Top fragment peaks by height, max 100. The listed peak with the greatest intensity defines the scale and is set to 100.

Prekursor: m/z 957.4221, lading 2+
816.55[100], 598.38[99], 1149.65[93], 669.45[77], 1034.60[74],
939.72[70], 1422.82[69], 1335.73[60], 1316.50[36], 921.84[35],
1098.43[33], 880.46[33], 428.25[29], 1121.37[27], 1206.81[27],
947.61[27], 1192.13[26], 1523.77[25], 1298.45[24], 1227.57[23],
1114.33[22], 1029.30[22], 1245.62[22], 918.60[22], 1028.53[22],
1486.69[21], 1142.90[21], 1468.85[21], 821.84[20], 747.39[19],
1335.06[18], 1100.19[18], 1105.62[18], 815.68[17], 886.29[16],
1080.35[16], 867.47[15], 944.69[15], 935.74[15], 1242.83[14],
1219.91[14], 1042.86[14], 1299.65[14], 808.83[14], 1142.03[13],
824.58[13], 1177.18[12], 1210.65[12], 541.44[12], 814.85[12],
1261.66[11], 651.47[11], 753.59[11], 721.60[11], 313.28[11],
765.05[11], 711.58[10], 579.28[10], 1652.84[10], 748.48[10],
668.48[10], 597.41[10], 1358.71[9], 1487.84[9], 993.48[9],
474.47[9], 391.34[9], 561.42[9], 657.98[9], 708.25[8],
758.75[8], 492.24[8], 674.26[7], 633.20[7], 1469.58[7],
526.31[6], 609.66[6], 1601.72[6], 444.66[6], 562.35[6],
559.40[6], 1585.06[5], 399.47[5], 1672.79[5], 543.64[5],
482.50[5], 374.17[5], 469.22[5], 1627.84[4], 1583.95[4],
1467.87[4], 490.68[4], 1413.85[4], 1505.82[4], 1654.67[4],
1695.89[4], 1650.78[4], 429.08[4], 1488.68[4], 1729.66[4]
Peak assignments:
- 313.28: y3
- 374.17: b3-NH3
- 391.34: b3
- 428.25: y4
- 429.08: y4 M+1
- 474.47: y9^2
- 492.24: b4
- 541.44: y5
- 561.42: b5-H2O
- 579.28: b5
- 598.38: y6
- 651.47: y7-H2O
- 668.48: y12^2
- 669.45: y7
- 747.39: b6-H2O
- 816.55: y8
- 880.46: b7
- 947.61: y9
- 1034.60: y10
- 1098.43: b9
- 1149.65: y11
- 1227.57: b10-H2O
- 1245.62: b10
- 1316.50: b11
- 1335.73: y12
- 1422.82: y13
- 1469.58: b13-NH3
- 1486.69: b13
- 1487.84: b13 M+1
- 1505.82: y14-H2O
- 1523.77: y14
- 1601.72: b14
- 1652.84: y15
- 1654.67: b15-H2O
- 1672.79: b15
Putative peptide: FNETSWDSMFAGLDAGR[+10.0083] (almost certain)
Elemental formula: C77[13C]6H118N18[15N]4O28S | Bonds covered: 14 of 16 | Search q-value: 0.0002 | From protein: Amino acid ABC transporter, amino acid-binding protein (NWMN_2313, A0A0H3KAB2) | Position in protein: 76-92 | Measured neutral mass: 1912.830 Da | Residues whose order the peaks leave open: F1-N2, G16-R17

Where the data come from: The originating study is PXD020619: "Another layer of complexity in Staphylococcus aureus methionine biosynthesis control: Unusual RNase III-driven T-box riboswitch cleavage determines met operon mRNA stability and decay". Source species: Staphylococcus aureus subsp. aureus str. Newman. Conditions of this sample: strain: Newman; material: cells; medium: chemically defined medium without methionine; treatment: methionine addition after methionine deprivation; dose: 10 mM methionine. Proteolysis: trypsin. Fragment m/z values are accurate only to about 0.5.